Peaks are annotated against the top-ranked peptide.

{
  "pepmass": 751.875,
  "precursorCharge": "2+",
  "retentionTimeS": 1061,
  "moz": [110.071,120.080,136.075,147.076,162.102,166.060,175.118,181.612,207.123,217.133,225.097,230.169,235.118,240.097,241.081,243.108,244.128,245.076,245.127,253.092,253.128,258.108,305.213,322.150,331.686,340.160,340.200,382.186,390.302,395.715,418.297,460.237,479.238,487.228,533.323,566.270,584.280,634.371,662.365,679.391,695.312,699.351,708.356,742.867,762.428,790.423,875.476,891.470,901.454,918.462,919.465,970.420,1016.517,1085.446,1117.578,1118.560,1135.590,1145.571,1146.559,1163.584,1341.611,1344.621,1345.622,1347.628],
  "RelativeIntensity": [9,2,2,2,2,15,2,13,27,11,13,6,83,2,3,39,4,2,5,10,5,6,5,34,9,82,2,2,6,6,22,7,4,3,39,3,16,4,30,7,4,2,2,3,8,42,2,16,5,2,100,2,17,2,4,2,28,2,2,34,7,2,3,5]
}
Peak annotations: b5+ 919.47; internal-PH 235.12; y3+ 340.16; b4+ 790.42; y2+ 243.11; b2+ 533.32; y3-H2O+ 322.15; b7+ 1163.58; b3+ 662.37; a7+ 1135.59; internal-PH-CO 207.12; b1+ 418.30; b6+ 1016.52; y5+ 584.28; a5+ 891.47; y2-H2O+ 225.10; internal-PF-CO 217.13; immonium H 110.07; a4+ 762.43; a1+ 390.30; internal-EQ 258.11; cleaved tag 305.21; internal-PF 245.13; b5-H2O+ 901.45; y6-H2O+ 695.31; internal-PFPH 479.24; a3+ 634.37; y4+ 487.23; prec-H2O++ 742.87; y5-H2O+ 566.27; immonium F 120.08; b7-H2O+ 1145.57; internal-FPH 382.19; b9++ 699.35; y8+ 970.42; y9+ 1085.45; internal-DE 245.08; b7-NH3+ 1146.56; internal-EQ-H2O 240.10
Proposed peptides: {"(+304.21)-LDEQEPFPHS": "99%"}
Modified residues: a TMTpro tag on the N-terminus
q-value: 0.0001
Observed mass: 1501.735 Da
Order not shown by the fragments: none

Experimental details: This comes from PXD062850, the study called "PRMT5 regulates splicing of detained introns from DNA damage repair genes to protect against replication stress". The sample under study is from Homo sapiens. Sample details: material: Merkel cell carcinoma cells. Digestion: trypsin. Precursors were fragmented using HCD; instrument: Orbitrap Eclipse.